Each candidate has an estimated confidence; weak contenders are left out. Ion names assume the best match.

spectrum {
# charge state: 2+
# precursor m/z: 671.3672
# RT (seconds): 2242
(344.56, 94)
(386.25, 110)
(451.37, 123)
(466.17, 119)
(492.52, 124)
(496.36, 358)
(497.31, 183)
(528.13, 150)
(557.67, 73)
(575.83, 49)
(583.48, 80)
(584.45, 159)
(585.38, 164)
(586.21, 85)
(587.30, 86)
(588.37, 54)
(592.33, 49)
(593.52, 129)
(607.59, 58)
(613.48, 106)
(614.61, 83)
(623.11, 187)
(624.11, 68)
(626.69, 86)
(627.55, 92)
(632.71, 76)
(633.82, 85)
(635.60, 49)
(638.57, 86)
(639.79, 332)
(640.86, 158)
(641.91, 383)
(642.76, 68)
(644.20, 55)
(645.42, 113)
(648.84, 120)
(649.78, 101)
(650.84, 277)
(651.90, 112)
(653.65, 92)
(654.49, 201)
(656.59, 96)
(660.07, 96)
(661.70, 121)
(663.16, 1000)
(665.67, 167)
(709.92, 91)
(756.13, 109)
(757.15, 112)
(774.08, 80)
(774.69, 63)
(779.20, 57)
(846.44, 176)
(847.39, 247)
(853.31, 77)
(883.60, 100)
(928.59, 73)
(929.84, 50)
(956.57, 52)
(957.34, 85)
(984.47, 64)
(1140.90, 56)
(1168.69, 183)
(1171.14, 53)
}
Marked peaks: 496.36 y(4), 756.13 y(6), 956.57 y(8), 386.25 b(1), 846.44 b(5), 663.16 p-NH3^2
ID: (tmt)-RAEMEHALR
Match probability: 90%
Mods: a TMT 6/10/11-plex tag on the N-terminus; Molecular formula: C53[13C]4H97N18[15N]O16S; Calculated mass: 1340.7186 Da; Precursor error: +0.9 ppm; Explained intensity: 22%; Bond coverage: 3 of 8; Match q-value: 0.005; Protein: 60S ribosomal protein L36 (PAPYR_3021, A0ABQ8UQQ6); Location: 79-87

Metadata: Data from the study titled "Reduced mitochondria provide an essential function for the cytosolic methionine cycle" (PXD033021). This one is from Paratrimastix pyriformis. The sample: material: cells; tmt channels: differential centrifugation subcellular fractions (LOPIT). Enzyme: trypsin. Fragmentation: CID; instrument: Orbitrap Fusion. Fragment m/z values are accurate only to about 0.5.